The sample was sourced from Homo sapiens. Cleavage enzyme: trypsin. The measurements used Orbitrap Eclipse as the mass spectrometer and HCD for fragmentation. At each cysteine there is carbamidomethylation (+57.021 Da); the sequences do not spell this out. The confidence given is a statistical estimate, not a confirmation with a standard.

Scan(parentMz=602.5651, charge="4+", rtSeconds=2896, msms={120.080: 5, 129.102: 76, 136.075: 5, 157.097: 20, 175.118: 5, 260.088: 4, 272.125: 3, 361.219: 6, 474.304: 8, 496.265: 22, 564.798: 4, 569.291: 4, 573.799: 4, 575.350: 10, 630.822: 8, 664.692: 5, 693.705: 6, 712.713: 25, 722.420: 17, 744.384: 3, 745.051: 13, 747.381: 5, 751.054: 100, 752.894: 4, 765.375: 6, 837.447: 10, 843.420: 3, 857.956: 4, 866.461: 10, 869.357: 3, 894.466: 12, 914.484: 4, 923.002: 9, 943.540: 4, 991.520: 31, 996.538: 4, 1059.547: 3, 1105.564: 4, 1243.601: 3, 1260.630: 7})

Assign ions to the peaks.
120.080: F immonium
129.102: a2
157.097: b2
175.118: y1
260.088: internal DGS
272.125: b3
361.219: y3
474.304: y4
496.265: y9^2
575.350: y5
664.692: y18^3
693.705: y19^3
712.713: y20^3
722.420: y6
744.384: y14-NH3^2
745.051: b22^3
751.054: y21^3
752.894: y14^2
837.447: y7
843.420: b17^2
857.956: y16-NH3^2
866.461: y16^2
894.466: y8
914.484: y17-NH3^2
923.002: y17^2
991.520: y9
996.538: y18^2
1105.564: y10

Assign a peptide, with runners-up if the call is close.
GVDGSFLARPSKSNPGDFTLSVR - 99%